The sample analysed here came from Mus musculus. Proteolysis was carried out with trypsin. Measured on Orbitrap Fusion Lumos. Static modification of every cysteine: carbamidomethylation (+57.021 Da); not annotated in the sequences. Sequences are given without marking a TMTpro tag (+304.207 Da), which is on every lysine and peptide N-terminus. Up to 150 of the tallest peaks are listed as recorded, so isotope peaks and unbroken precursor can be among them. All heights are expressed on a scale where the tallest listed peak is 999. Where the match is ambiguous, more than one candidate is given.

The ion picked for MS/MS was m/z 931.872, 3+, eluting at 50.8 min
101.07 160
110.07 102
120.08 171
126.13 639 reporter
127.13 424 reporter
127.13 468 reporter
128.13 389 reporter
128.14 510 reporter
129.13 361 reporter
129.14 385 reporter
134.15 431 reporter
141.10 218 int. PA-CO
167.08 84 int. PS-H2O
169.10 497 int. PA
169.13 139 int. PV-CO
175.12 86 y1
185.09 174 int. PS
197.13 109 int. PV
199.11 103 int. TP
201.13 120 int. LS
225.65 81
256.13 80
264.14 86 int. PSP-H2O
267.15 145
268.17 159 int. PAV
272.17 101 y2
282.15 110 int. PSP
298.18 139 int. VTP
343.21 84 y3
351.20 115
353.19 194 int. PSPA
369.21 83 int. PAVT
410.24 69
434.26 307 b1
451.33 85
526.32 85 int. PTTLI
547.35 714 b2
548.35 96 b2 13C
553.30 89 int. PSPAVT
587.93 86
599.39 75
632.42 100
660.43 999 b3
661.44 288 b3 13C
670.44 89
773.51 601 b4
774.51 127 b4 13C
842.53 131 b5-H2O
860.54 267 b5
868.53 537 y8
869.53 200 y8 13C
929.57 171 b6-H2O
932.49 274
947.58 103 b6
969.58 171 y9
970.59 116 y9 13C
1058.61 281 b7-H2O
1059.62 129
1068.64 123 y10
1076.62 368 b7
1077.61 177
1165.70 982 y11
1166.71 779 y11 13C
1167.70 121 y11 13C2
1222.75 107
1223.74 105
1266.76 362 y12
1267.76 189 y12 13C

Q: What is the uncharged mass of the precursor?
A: Neutral mass = 3 × (m/z − 1.00728) = 2792.594 Da.

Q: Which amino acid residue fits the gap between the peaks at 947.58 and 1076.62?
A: A difference of 129.04 is observed; it matches glutamate (E), residue mass 129.04.

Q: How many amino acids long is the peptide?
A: It has 24 residues.

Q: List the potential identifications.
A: ELILSSEPSPAVTPVTPTTLIAPR [0.99]